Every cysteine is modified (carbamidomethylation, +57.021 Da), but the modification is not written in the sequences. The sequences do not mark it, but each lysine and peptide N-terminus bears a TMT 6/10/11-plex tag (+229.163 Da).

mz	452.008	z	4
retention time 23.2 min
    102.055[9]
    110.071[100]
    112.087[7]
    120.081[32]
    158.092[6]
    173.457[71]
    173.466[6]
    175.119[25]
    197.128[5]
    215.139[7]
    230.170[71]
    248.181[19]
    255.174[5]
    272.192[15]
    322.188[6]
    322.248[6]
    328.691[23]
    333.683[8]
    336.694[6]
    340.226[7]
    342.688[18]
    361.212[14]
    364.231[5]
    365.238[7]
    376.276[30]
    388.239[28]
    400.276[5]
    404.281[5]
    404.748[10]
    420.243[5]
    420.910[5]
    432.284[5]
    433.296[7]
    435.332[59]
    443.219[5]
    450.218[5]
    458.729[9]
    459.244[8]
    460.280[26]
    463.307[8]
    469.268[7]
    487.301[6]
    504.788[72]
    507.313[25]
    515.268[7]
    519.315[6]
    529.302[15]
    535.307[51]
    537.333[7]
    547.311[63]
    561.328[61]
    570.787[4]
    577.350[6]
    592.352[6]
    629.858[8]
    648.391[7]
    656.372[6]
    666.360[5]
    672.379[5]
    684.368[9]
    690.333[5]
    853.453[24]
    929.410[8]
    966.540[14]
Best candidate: MVSHLAEEFKR
Estimated probability: 98%
Calculated monoisotopic mass: 1804.0071 Da | Bond coverage: 9 of 10 | Protein match: Heat shock-related 70 kDa protein 2 (HSPA2, P54652) | Residues: 240-250 | Protein's organism: Homo sapiens
Fragment matches:
mz,ion
175.12,y_1
340.23,y_3 2+
404.75,y_4 2+
469.27,y_5 2+
504.79,y_6 2+
561.33,y_7 2+
629.86,y_8 2+
420.24,y_8 3+
361.21,b_1
460.28,b_2
547.31,b_3
684.37,b_4
342.69,b_4 2+
158.09,y_1-NH3
529.30,b_3-H2O
666.36,b_4-H2O
333.68,b_4-H2O 2+
432.28,a_2
519.32,a_3
656.37,a_4
322.19,int(HLA)
102.06,imm(E)
110.07,imm(H)
112.09,imm(R-NH3)
120.08,imm(F)
230.17,tag ion

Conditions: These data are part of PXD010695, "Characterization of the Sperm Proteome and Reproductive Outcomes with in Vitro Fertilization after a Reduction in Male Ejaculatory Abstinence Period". The sample originates from Homo sapiens. Sample details: material: sperm from semen; clinical group: normal. Protease: trypsin. Acquisition: HCD on Orbitrap Fusion.